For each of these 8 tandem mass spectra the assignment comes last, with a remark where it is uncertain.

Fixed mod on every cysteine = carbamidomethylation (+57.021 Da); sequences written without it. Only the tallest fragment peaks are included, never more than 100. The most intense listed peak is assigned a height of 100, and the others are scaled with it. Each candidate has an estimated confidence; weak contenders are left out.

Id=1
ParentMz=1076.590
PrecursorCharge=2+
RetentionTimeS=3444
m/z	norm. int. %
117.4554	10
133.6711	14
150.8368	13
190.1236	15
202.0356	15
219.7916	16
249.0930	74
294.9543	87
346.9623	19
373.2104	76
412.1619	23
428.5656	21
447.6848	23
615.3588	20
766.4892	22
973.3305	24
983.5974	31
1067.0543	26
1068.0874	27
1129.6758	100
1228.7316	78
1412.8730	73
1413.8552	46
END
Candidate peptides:
1. M(+15.99)TYQSIAIVFGPTLLKPEK, probability 90%
Monoisotopic mass: 2151.1650 Da | Cleavages seen: 6 of 18 | Protein: Rho GTPase-activating protein 12 (ARHGAP12, Q8IWW6) | Organism: Homo sapiens | Residues whose order the peaks leave open: M1-T2, Q4-I6, A7-I8, F10-K16, P17-K19
Ion assignments:
b2	249.09
y3	373.21
b3	412.16
precursor-NH3++	1068.09
y10	1129.68
y11	1228.73
y13	1412.87

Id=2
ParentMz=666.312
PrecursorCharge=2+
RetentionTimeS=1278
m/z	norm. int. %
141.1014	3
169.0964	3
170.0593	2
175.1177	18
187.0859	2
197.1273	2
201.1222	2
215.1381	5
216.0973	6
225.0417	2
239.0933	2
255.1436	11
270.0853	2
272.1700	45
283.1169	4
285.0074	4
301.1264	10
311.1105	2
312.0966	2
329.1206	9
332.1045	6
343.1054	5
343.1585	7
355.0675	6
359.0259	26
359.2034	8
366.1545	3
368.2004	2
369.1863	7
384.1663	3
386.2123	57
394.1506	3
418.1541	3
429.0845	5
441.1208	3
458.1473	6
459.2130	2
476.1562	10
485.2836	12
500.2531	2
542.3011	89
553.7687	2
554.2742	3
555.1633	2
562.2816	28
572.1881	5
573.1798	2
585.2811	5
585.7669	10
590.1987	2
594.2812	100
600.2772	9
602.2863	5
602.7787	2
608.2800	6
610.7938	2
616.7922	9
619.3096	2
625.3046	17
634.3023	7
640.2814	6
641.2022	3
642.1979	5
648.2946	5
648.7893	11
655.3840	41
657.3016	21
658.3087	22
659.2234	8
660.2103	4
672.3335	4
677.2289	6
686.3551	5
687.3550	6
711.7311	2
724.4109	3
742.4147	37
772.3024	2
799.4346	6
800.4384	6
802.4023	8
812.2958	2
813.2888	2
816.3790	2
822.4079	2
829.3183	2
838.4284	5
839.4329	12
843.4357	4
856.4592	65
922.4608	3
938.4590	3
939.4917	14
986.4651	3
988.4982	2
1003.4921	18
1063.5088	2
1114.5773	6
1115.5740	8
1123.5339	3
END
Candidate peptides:
1. (+43.01)-N(+0.98)WMNSLGVNPR, probability 99%
Monoisotopic mass: 1330.6088 Da | Cleavages seen: 8 of 10 | Protein: Plastin-2 (LCP1, P13796) | Organism: Homo sapiens | Residues whose order the peaks leave open: N1-M3
Ion assignments:
y1	175.12
int SL	201.12
y2-NH3	255.14
y2	272.17
y3-H2O	368.20
y3-NH3	369.19
y3	386.21
b3-H2O	458.15
b3	476.16
y4	485.28
y5	542.30
b4-H2O	572.19
b4	590.20
y6	655.38
precursor-H2O++	657.30
b5-H2O	659.22
b5-NH3	660.21
b5	677.23
y7-H2O	724.41
y7	742.41
b6-H2O	772.30
b7-H2O	829.32
y8-NH3	839.43
y8	856.46

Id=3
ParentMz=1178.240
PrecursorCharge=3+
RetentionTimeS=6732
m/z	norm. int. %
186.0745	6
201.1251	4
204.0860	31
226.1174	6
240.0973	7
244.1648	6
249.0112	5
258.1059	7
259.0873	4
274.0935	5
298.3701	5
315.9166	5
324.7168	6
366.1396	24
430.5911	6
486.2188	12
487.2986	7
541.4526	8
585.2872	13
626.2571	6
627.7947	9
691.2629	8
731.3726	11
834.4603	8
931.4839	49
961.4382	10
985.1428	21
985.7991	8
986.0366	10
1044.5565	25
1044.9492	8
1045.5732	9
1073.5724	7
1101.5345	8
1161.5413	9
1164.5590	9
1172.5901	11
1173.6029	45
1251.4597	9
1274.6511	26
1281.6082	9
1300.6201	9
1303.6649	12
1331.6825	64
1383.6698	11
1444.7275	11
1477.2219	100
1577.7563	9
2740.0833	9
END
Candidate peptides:
1. WTEYGLTFTEKWN(+0.98)TDNTLGTEITVEDQLAR, probability 30%
2. WTEYGLTFTEKWNTDN(+0.98)TLGTEITVEDQLAR, probability 30%
3. WTEYGLTFTEKWNTDNTLGTEITVEDQLAR isolated at M+1, probability 25%
Protein: Non-selective voltage-gated ion channel VDAC1 (VDAC1, P21796) | Organism: Homo sapiens
Ion assignments for the leading candidate:
int TV	201.13
int EDQL	486.22
y4	487.30
y6	731.37
y8	931.48
y9	1044.56
b17++	1044.95
y10	1173.60
y11	1274.65
y12	1331.68
y24-NH3++	1383.67
y26++	1477.22

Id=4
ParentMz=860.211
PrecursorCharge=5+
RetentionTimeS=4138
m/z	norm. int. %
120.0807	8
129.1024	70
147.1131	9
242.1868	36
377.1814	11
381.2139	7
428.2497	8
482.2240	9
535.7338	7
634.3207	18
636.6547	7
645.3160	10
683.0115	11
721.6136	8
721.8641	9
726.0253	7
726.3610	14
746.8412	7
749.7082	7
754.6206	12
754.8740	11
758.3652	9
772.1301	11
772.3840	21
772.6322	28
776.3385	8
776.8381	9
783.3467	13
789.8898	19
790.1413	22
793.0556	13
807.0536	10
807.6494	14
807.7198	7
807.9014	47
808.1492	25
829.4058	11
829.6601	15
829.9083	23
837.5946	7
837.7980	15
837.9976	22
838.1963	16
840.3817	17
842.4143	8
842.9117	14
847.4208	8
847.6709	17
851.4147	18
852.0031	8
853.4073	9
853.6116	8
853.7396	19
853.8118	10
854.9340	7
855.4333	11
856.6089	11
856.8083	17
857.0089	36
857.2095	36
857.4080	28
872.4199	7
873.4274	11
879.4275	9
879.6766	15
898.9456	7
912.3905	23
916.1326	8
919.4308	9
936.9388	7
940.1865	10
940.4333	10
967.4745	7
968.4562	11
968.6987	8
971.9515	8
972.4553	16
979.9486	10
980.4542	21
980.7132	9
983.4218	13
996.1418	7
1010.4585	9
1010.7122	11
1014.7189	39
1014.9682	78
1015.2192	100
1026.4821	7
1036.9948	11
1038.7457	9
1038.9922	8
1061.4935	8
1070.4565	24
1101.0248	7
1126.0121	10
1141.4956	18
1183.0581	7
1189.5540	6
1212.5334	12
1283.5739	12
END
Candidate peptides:
1. LKGELESSDQVREHTSHLEAELEKHMAAASAECQNYAK, probability 99%
Monoisotopic mass: 4296.0175 Da | Cleavages seen: 20 of 37 | Protein: Ribosome-binding protein 1 (RRBP1, Q9P2E9) | Organism: Homo sapiens | Residues whose order the peaks leave open: G3-E4, L5-T15, E21-E23, H25-M26, C33-N35, Y36-A37
Ion assignments:
y1-H2O	129.10
y1	147.11
b2	242.19
y3	381.21
b4	428.25
y9++	535.73
b17+++	645.32
b18+++	683.01
b19+++	726.03
b19+++ iso1	726.36
b20+++	749.71
y14++	776.34
y14++ iso1	776.84
y6	783.35
y37^5	837.59
y37^5 iso1	837.80
y37^5 iso2	838.00
y37^5 iso3	838.20
y15++	840.38
b15++	855.43
precursor-H2O^5	856.61
precursor-NH3^5	856.81
precursor-NH3^5 iso1	857.01
precursor-NH3^5 iso2	857.21
precursor-NH3^5 iso3	857.41
b23+++	873.43
b16++	898.95
y7	912.39
b24+++	916.13
b17++	967.47
y8	983.42
y19++	1061.49
y9	1070.46
y20++	1126.01
y10	1141.50
y11	1212.53
y12	1283.57

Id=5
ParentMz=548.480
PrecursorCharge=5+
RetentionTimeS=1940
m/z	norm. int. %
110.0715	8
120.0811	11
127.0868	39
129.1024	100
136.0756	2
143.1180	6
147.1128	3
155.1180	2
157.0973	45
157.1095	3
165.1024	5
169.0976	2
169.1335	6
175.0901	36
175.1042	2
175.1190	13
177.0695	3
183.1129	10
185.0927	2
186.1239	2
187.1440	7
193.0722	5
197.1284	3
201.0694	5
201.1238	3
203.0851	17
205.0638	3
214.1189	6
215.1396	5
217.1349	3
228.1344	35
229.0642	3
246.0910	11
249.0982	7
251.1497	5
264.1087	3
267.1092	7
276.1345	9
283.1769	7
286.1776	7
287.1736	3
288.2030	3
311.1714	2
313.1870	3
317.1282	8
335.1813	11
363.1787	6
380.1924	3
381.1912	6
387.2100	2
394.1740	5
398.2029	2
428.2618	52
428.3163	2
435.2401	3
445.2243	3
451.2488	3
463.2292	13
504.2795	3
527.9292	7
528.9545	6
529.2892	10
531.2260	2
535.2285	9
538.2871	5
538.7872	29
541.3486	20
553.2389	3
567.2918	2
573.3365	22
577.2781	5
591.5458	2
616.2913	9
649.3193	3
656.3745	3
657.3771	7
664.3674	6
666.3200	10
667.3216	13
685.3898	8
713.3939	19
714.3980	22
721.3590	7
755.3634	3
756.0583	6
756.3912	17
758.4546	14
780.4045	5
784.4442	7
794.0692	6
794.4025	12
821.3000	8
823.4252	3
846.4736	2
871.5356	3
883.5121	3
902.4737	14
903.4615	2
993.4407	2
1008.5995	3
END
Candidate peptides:
1. GVAMNPVEHPFGGGN(+0.98)HQHIGKPSTIR, probability 45%
2. GVAMNPVEHPFGGGNHQ(+0.98)HIGKPSTIR, probability 25%
3. GVAMNPVEHPFGGGNHQHIGKPSTIR isolated at M+1, probability 20%
Protein: Large ribosomal subunit protein uL2 (RPL8, P62917) | Organism: Homo sapiens
Ion assignments for the leading candidate:
imm H	110.07
imm F	120.08
a2	129.10
b2	157.10
y1-H2O	157.11
y1	175.12
y3-H2O++	186.12
b3	228.13
int GKP	283.18
y5++	287.17
y2	288.20
int NPV	311.17
int KPS	313.19
int AMN	317.13
int PVEH	463.23
b6-NH3	553.24
y5	573.34
y21+++	756.06
y21+++ iso1	756.39
y7	758.45
y15++	780.40
y22+++	794.07
y22+++ iso1	794.40
y8	871.54
y17++	902.47
y9	1008.60

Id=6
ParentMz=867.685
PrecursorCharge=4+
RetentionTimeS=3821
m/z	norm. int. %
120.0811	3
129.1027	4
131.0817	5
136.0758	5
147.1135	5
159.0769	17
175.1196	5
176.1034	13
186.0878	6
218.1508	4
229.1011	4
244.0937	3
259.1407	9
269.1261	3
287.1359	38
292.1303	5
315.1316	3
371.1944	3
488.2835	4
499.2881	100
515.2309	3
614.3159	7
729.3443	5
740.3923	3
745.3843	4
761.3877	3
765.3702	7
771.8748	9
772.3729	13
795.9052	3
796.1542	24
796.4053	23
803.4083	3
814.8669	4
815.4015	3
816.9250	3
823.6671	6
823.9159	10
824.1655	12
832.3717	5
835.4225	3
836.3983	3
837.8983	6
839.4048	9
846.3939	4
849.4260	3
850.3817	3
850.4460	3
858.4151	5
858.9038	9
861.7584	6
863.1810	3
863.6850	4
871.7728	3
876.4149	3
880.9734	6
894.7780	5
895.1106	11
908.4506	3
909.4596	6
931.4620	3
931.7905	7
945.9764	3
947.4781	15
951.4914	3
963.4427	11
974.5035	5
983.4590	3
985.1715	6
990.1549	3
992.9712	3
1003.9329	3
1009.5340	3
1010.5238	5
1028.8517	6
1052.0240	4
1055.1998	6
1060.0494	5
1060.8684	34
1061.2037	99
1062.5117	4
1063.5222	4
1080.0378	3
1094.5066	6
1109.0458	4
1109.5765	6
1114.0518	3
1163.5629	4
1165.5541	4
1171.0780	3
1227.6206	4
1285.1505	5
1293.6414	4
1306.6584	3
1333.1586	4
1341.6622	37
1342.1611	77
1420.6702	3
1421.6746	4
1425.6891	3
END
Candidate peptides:
1. TGQPMINLYTDRETGKLKGEATVSFDDPPSAK isolated at M+1, probability 90%
Monoisotopic mass: 3465.7086 Da | Cleavages seen: 16 of 31 | Protein: RNA-binding protein FUS (FUS, P35637) | Organism: Homo sapiens | Residues whose order the peaks leave open: T1-G2, P4-M5, I6-L8, Y9-E13, T14-G15, K16-K18, G19-A21, P28-S30
Ion assignments:
imm F	120.08
y1-H2O	129.10
a2	131.08
imm Y	136.08
y1	147.11
b2	159.08
y2	218.15
a3	259.14
b3-H2O	269.13
b3	287.14
y5	499.29
b5	515.23
y6	614.32
y7	729.34
y29++++	795.91
y29++++ iso1	796.15
y29++++ iso2	796.41
b15++	839.40
precursor-NH3++++	863.18
y8	876.41
y9	963.44
y19++	974.50
b27+++	990.15
y29+++	1060.87
y29+++ iso1	1061.20
y10	1062.51
y10 iso1	1063.52
y11	1163.56
y24++	1306.66
y14	1420.67
y14 iso1	1421.67

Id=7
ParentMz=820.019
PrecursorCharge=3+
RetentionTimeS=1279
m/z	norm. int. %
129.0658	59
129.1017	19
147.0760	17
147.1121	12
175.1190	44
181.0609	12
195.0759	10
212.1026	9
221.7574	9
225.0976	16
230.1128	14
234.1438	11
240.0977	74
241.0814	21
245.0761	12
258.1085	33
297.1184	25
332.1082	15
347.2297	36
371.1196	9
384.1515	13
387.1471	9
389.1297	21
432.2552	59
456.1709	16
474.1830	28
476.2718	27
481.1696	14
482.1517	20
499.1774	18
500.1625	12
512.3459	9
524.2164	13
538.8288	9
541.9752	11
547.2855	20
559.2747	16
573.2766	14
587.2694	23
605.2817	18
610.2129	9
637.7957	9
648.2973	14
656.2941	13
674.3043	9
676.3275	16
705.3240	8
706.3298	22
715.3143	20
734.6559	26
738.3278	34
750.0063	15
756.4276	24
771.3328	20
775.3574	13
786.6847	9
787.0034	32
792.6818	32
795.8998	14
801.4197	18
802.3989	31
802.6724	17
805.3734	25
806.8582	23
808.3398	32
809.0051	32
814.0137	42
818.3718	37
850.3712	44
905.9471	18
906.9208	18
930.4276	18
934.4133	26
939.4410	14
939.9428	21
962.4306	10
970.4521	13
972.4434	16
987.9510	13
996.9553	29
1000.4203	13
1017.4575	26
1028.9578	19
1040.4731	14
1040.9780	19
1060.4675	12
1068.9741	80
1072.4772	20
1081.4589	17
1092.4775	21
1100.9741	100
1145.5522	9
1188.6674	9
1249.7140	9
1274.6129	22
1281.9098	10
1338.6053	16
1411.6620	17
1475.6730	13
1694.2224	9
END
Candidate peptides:
1. EQGSDEISHHEKM(+15.99)EEEDKER, probability 99%
Monoisotopic mass: 2457.0350 Da | Cleavages seen: 16 of 19 | Protein: Caldesmon (CALD1, Q05682) | Organism: Homo sapiens | Residues whose order the peaks leave open: E1-Q2, D5-E6, K18-E19
Ion assignments:
y1	175.12
a2	230.11
b2-H2O	240.10
b2-NH3	241.08
b2	258.11
b3-H2O	297.12
int SDE	332.11
b4-H2O	384.15
int GSDE	389.13
y3	432.26
b5-H2O	499.18
b5-NH3	500.16
y4	547.29
y9-CH4SO++	573.28
y9++	605.28
y5	676.33
y11-CH4SO++	706.33
y17+++	715.31
y11++	738.33
y6	805.37
y12++	806.86
precursor-H2O+++	814.01
y13-CH4SO++	818.37
y13++	850.37
y14++	906.92
y7	934.41
y15-H2O++	962.43
y16-CH4SO++	996.96
y8-CH4SO	1017.46
y16++	1028.96
y17-CH4SO++	1040.47
y17-CH4SO++ iso1	1040.98
y18-CH4SO++	1068.97
y17++	1072.48
y8	1081.46
y18-NH3++	1092.48
y18++	1100.97
y9-CH4SO	1145.55
y10	1338.61

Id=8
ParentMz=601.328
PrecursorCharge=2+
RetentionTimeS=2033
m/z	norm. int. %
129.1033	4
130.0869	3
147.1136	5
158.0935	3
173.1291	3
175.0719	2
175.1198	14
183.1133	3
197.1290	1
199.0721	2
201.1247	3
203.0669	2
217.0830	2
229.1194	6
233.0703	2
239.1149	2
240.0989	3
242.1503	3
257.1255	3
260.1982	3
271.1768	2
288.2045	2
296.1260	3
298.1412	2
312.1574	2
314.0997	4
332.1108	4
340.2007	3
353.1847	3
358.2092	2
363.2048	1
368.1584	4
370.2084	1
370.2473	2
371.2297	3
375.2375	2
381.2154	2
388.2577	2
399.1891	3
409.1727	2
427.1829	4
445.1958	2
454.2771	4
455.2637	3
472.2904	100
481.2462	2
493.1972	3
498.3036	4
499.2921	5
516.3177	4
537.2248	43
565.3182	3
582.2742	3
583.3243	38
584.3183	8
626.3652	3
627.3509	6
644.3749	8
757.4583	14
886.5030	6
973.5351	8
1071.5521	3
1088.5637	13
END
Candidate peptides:
1. LN(+0.98)SELQQQLK, probability 99%
Monoisotopic mass: 1200.6350 Da | Cleavages seen: 9 of 9 | Residues whose order the peaks leave open: none
Ion assignments:
y1-H2O	129.10
y1-NH3	130.09
y1	147.11
a2	201.12
b2	229.12
y2	260.20
b3-H2O	298.14
int N(+0.98)SE-H2O	314.10
int N(+0.98)SE	332.11
int LQQ	370.21
y3-H2O	370.25
y3-NH3	371.23
y3	388.26
b4-H2O	427.18
b4	445.20
y4-H2O	498.30
y4-NH3	499.29
y4	516.32
y5-NH3	627.35
y5	644.37
y6	757.46
y7	886.50
y8	973.54
y9	1088.56

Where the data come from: Taxon: Homo sapiens. The protease used was trypsin. Fragmented by HCD.